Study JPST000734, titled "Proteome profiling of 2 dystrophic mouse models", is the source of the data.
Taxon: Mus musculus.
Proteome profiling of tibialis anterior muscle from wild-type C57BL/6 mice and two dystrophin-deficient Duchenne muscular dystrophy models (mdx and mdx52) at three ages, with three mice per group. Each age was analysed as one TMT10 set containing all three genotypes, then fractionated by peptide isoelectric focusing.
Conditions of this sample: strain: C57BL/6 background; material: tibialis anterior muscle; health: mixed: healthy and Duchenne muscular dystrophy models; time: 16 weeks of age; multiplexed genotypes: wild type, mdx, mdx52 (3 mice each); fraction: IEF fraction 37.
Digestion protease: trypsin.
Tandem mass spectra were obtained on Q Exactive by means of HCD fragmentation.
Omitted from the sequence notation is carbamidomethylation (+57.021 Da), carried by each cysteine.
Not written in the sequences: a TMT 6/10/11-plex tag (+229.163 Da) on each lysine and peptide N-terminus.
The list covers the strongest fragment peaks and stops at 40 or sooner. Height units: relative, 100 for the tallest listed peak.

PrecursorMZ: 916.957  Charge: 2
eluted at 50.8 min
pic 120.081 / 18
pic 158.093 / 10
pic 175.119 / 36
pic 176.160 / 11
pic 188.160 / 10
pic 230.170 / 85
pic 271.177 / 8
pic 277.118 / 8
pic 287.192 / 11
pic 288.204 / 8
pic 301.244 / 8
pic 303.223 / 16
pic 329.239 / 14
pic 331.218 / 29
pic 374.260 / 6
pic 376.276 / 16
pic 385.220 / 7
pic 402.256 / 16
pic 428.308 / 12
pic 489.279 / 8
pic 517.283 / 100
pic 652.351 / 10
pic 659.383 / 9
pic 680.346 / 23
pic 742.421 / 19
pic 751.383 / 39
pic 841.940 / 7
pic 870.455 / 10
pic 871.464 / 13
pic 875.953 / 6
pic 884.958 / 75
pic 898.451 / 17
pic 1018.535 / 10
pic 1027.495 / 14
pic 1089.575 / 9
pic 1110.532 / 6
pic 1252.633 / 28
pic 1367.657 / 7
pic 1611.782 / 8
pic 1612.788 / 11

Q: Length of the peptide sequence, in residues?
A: Length: 14 residues.

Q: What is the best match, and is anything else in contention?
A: TADYAFEM[Oxidation]AVSNIR
P(correct): 99%
Also possible: n/a

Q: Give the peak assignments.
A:
F immonium: 120.081
y1-17: 158.093
y1: 175.119
intact tag: 230.170
y2-17: 271.177
int FE: 277.118
y2: 288.204
a1: 303.223
b1: 331.218
a2: 374.260
y3-17: 385.220
b2: 402.256
y4: 489.279
b3: 517.283
a4: 652.351
y6: 659.383
b4: 680.346
y7-64: 742.421
b5: 751.383
a6: 870.455
y8-64: 871.464
precursor-64(2+): 884.958
b6: 898.451
y9-64: 1018.535
b7: 1027.495
y10-64: 1089.575
b8-64: 1110.532
y11-64: 1252.633
y12-64: 1367.657

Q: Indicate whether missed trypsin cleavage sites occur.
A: It has none.

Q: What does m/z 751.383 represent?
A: The signal at m/z 751.383 corresponds to b5, namely the first 5 residues (TADYA), charge 1+.

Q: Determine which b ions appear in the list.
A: b1, b2, b3, b4, b5, b6 and b7.

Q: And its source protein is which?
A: Hydroxyacid-oxoacid transhydrogenase, mitochondrial (Adhfe1, Q8R0N6), residues 40 to 53.